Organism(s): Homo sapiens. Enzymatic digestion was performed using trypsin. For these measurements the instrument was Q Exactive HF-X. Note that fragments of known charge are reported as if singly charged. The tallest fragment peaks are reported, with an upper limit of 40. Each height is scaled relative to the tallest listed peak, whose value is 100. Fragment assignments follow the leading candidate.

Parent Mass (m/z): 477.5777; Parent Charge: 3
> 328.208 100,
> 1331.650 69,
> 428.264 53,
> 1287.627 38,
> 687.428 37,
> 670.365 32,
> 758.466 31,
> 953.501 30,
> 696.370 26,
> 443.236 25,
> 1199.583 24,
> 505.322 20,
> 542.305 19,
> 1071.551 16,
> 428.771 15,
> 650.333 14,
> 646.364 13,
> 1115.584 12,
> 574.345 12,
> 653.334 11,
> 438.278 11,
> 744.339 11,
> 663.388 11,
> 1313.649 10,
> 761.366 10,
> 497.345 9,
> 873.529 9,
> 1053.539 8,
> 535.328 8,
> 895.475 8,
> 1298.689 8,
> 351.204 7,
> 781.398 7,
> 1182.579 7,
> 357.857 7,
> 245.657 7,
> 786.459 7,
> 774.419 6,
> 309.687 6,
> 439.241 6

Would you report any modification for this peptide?
Yes, record a SILAC label on K1, phosphorylation on S4 and a heavy SILAC label on R11.

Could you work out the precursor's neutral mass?
The m/z less the proton mass (1.00728), all multiplied by 3, is 1429.711 Da.

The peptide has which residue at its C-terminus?
Arginine (R).

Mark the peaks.
y2 328.208 | b4-H3PO4 438.278 | y3 443.236 | b5-H3PO4 535.328 | y4 542.305 | y5-NH3 653.334 | b6-H3PO4 663.388 | y5 670.365 | b6-NH3 744.339 | b6 761.366 | y6-NH3 781.398 | y7 895.475

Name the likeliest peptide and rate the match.
K[Label:2H(4)]VHS[Phospho]PQQVDFR[Label:13C(6)] [0.99]